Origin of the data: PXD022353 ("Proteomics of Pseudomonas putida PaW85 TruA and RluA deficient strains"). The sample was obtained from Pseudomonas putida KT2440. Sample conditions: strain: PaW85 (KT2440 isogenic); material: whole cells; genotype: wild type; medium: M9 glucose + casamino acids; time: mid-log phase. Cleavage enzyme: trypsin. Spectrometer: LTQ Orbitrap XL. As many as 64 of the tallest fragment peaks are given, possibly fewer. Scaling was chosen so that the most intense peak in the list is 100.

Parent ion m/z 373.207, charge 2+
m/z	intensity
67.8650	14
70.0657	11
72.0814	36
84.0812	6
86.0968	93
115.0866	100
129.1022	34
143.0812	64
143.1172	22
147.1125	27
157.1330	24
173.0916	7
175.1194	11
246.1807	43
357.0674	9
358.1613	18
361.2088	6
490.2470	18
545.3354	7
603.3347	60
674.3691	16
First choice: AALEDVK (99%)
Share of listed intensity explained: 83%
Bond coverage: 6 of 6
From protein: Ribosomal silencing factor RsfS (rsfS, Q88DL6)
Protein positions: 17-23
Organism: Pseudomonas putida
Precursor neutral mass: 744.399 Da
Assigned peaks: y1 +K 147.1125, y2 +V 246.1807, y3 +D 361.2088, y4 +E 490.2470, y5 +L 603.3347, y6 +A 674.3691, b2 +AA 143.0812, y1-H2O 129.1022, a2 115.0866, int. LED 358.1613, V immonium 72.0814, K-NH3 immonium 84.0812, L/I immonium 86.0968